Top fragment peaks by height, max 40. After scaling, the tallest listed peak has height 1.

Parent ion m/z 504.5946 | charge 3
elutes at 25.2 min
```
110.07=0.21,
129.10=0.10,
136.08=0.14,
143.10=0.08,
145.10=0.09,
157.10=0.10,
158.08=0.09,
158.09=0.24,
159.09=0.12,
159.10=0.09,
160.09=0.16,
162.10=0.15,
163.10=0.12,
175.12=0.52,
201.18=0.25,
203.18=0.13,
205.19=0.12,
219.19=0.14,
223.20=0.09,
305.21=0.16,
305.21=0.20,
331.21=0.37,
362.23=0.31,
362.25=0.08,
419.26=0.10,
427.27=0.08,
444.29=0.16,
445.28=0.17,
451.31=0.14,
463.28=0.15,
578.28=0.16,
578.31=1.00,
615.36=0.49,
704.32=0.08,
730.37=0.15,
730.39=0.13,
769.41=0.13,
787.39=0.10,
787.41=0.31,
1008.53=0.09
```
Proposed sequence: (+304.21)-GTDFGDGNLGVR
Assignment confidence: 0.99
Not ruled out: n/a
Elemental formula: C57[13C]7H102N19[15N]O22
Calculated mass: 1510.7683 Da
Error: -4.2 ppm
Matched intensity: 59%
Cleavages seen: 9 of 11
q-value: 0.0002
Source protein: Eukaryotic elongation factor 2 kinase (EEF2K, A0ABI7XHD6)
Residues: 292-303
Taxon: Felis catus
Stretches of unproven order: G7-N8, G10-V11
Identified fragments:
- 578.31: b3
- 175.12: y1
- 615.36: y6
- 331.21: y3
- 787.41: y8
- 362.23: b1
- 158.09: y1-NH3
- 305.21: cleaved tag
- 445.28: b2-H2O
- 444.29: y4
- 463.28: b2
- 730.39: y7
- 769.41: y8-H2O
- 157.10: int. GV
- 129.10: int. GV-CO
- 427.27: y4-NH3

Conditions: organism=Felis catus. Enzymatic digestion was performed using trypsin. The data come from TripleTOF 5600.